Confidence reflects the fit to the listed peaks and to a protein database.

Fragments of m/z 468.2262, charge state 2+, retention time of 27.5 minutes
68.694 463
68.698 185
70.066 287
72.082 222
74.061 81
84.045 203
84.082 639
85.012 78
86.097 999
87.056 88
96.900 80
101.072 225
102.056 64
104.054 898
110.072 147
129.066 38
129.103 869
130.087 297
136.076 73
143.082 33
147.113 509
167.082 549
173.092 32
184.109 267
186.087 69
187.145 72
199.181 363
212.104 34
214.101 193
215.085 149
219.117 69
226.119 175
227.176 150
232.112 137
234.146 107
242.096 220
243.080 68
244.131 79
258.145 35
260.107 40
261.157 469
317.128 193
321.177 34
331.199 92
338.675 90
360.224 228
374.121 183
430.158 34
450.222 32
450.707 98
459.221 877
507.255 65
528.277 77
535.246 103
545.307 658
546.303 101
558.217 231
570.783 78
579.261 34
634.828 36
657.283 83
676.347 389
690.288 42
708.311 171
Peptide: QMMGQVNK - firm
Modifications: none
Theoretical neutral mass: 934.4365 Da
Bond coverage: 5 of 7
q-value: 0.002
Source protein: Cytochrome P450 2A12 (Cyp2a12, P56593)
Residues: 202-209
Taxon: Mus musculus
Termini: one end was not made by the enzyme
Stretches of unproven order: Q1-M2, G4-Q5
Peak assignments: imm. V = 72.082; imm. Q-NH3 = 84.045; imm. K-NH3 = 84.082; imm. N = 87.056; a(1)+ = 101.072; imm. M = 104.054; y(1)-H2O+ = 129.103; y(1)-NH3+ = 130.087; y(1)+ = 147.113; int(GQ) = 186.087; a(2)+ = 232.112; b(2)-H2O+ = 242.096; b(2)-NH3+ = 243.080; y(2)-NH3+ = 244.131; b(2)+ = 260.107; y(2)+ = 261.157; int(MGQ) = 317.128; y(6)++ = 338.675; y(3)+ = 360.224; b(3)-NH3+ = 374.121; b(4)-H2O+ = 430.158; prec-H2O++ = 459.221; y(5)-NH3+ = 528.277; y(5)+ = 545.307; b(5)-H2O+ = 558.217; b(6)-H2O+ = 657.283; y(6)+ = 676.347

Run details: In terms of species, the sample is from Mus musculus. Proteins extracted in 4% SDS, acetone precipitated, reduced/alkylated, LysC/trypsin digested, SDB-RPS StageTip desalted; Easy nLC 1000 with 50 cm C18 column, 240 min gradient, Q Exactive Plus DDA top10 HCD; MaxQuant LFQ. The sample: material: primary hepatocytes; genotype: liver-specific Cluh knockout. The protease used was trypsin. Fragmented by HCD.